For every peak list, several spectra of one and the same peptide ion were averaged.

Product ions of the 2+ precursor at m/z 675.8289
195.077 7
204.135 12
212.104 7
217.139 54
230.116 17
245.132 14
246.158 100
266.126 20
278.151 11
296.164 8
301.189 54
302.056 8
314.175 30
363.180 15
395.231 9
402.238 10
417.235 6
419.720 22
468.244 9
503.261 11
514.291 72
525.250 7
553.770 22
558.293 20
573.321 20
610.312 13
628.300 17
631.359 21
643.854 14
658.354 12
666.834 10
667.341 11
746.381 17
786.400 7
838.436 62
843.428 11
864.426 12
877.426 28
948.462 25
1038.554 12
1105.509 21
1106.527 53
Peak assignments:
246.16  y2
503.26  y5
631.36  y6
746.38  y7
877.43  y8
948.46  y9
1106.53  y11
553.77  y11(2+)
610.31  y12(2+)
245.13  b2
1105.51  b11
217.14  a2
666.83  parent-H2O(2+)
212.10  int GTA-H2O
230.12  int GTA
667.34  parent-H2O(2+) M+1
Peptide: MLGTAMDKAADAR [very strong]
Modifications: none | Chemical formula: C54H95N17O19S2 | Intensity explained: 46% | Bond coverage: 8 of 12 | Protein match: Cytochrome c-552 (nrfA, P0ABK9) | Protein positions: 401-413 | Protein's organism: Escherichia coli | Stretches of unproven order: G3-T4, A9-D11, A12-R13

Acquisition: The sample originates from Escherichia coli. Fragmentation method: HCD.